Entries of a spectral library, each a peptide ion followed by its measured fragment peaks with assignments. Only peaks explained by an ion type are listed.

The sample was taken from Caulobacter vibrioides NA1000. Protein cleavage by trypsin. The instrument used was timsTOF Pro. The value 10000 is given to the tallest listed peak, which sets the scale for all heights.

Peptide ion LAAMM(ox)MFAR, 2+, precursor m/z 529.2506
[336.158, 3486] = y5^2
[524.268, 8472] = y4
[607.303, 3594] = y5-CH4SO
[671.308, 6265] = y5
[738.343, 3486] = y6-CH4SO
[802.341, 3167] = y6
[873.383, 10000] = y7
Match probability: 95%

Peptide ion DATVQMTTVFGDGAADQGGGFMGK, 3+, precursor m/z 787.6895
[270.108, 1506] = b3-H2O
[288.118, 1991] = b3
[335.177, 1545] = y3
[369.179, 2573] = b4-H2O
[497.241, 1531] = b5-H2O
[515.245, 2896] = b5
[539.261, 1742] = y5
[596.290, 2710] = y6
[646.290, 2393] = b6
[653.308, 10000] = y7
[729.324, 2588] = b7-H2O
[747.337, 1678] = b7
[781.364, 4839] = y8
[830.369, 3928] = b8-H2O
[878.373, 1511] = y9-H2O
[896.391, 6338] = y9
[929.441, 4487] = b9-H2O
[947.458, 1335] = b9
[967.431, 8799] = y10
[1037.473, 1135] = y21^2
[1095.479, 1742] = y12
[1267.530, 2773] = y14
[1414.601, 4060] = y15
[1715.769, 1531] = y18
[1956.863, 1155] = y20-H2O
Match probability: 99%

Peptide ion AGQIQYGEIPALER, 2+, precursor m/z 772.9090
[257.123, 3081] = b3
[304.159, 561] = y2
[353.181, 907] = b4-NH3
[370.208, 2627] = b4
[417.249, 383] = y3
[481.239, 1177] = b5-NH3
[488.291, 591] = y4
[498.265, 3315] = b5
[533.274, 639] = internal-QIQY
[568.306, 616] = y5-NH3
[579.302, 848] = y10-H2O^2
[585.335, 10000] = y5
[644.303, 1125] = b6-NH3
[661.333, 1586] = b6
[698.419, 3035] = y6
[718.357, 438] = b7
[847.399, 1249] = b8
[884.485, 7700] = y8
[942.466, 587] = b9-H2O
[960.475, 1511] = b9
[1047.549, 5811] = y9
[1158.579, 746] = y10-NH3
[1175.605, 5356] = y10
[1288.691, 1184] = y11
[1544.802, 2009] = parent
Match probability: 99%